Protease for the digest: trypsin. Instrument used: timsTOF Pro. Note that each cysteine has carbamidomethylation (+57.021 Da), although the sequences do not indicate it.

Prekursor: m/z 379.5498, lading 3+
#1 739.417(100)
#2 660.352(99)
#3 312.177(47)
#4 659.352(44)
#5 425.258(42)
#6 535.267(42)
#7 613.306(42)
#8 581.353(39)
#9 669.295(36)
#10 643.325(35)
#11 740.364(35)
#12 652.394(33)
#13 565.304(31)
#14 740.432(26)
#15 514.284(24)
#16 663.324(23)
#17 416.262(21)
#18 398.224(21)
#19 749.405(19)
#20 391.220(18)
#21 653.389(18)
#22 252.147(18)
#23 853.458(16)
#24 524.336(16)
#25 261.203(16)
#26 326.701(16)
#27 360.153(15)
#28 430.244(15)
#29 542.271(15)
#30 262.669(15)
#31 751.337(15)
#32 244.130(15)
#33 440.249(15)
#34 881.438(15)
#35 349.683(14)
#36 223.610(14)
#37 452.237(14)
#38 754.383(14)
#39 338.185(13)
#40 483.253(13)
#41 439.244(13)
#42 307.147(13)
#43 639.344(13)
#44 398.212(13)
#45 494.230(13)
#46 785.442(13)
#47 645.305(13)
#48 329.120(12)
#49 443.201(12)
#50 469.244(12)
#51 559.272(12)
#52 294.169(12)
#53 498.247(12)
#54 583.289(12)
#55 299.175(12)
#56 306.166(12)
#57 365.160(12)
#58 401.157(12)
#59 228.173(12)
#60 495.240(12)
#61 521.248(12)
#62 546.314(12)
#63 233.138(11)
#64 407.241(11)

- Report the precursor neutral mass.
  With 1.00728 as the proton mass, (m/z − 1.00728) × 3 = 1135.628 Da.

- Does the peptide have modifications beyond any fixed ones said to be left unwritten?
  The answer is no.

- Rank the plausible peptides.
  1. FIHSAGVIHR (prob. 0.95)

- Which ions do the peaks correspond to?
  - y4 2+, 262.669
- y2-H2O, 294.169
- y2, 312.177
- y6 2+, 326.701
- int. IHS, 338.185
- b3, 398.224
- int. GVIH, 407.241
- y3, 425.258
- y4, 524.336
- y5, 581.353
- b6, 613.306
- y6, 652.394
- y7, 739.417

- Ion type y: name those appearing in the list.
  y2, y3, y4, y5, y6 and y7.

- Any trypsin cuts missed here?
  No missed sites.

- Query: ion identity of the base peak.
  Peak at m/z 739.417, assigned y7: the last 7 residues (SAGVIHR), charge 1+.

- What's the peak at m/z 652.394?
  m/z 652.394 = y6; the last 6 residues (AGVIHR), charge 1+.